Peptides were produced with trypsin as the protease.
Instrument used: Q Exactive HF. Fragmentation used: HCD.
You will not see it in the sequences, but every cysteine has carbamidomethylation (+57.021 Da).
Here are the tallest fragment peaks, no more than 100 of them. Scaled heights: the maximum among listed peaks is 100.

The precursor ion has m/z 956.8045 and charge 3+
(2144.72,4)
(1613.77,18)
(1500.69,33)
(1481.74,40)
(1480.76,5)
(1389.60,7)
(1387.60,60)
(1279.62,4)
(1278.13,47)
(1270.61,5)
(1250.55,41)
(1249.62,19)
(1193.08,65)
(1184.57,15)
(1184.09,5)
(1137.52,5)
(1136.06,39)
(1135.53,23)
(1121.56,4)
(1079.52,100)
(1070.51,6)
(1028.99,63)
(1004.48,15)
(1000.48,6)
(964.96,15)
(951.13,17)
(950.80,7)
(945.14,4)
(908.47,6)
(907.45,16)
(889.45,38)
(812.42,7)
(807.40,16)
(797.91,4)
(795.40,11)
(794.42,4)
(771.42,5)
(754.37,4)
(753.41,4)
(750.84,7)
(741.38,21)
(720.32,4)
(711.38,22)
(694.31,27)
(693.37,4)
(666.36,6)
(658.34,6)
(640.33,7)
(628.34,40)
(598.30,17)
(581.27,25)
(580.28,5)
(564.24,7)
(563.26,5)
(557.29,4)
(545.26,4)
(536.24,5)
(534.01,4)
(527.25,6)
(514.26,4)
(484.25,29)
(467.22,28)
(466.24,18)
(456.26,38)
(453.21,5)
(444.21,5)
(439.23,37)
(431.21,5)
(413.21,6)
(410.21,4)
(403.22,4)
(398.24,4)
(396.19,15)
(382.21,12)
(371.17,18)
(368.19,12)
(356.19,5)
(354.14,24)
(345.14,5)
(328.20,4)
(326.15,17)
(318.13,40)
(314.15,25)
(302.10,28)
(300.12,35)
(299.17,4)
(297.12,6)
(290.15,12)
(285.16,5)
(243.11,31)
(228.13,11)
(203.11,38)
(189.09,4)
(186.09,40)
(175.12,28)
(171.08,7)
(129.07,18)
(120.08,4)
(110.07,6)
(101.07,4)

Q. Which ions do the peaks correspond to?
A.
y1 175.12
y2 290.15
y5 628.34
y7 889.45
y8 1004.48
y9 1135.53
y10 1250.55
y11 1387.60
y11 2+ 694.31
y12 1500.69
y12 2+ 750.84
y13 1613.77
y13 2+ 807.40
y15 2+ 907.45
y16 2+ 964.96
y17 2+ 1000.48
y18 2+ 1028.99
y19 2+ 1079.52
y20 2+ 1136.06
y21 2+ 1193.08
y22 2+ 1249.62
y23 2+ 1278.13
b2 129.07
b3 186.09
b4 314.15
b5 371.17
b6 484.25
b7 598.30
b8 711.38
b9 812.42
y4-NH3 514.26
y19-H2O 2+ 1070.51
y21-NH3 2+ 1184.57
b4-NH3 297.12
b5-NH3 354.14
b6-H2O 466.24
b6-NH3 467.22
b7-H2O 580.28
b7-NH3 581.27
b8-H2O 693.37
b9-H2O 794.42
b9-NH3 795.40
a2 101.07
a6 456.26
parent-H2O 3+ 950.80
parent-NH3 3+ 951.13
internal LN 228.13
internal GGQ 243.11
internal GLN 285.16
internal QGL 299.17
internal TGAD 345.14
internal GQGL 356.19
internal GLNL 398.24
internal QGLN 413.21
imm(H) 110.07
imm(F) 120.08

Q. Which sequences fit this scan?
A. AGGQGLNLTGADTVIIHDMDFNPQIDR, 99%

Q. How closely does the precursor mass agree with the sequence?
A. The calculated m/z is 956.8030, so the error is +1.6 ppm.

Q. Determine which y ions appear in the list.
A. y1, y2, y5, y7, y8, y9, y10, y11, y12, y13, y15, y16, y17, y18, y19, y20, y21, y22 and y23.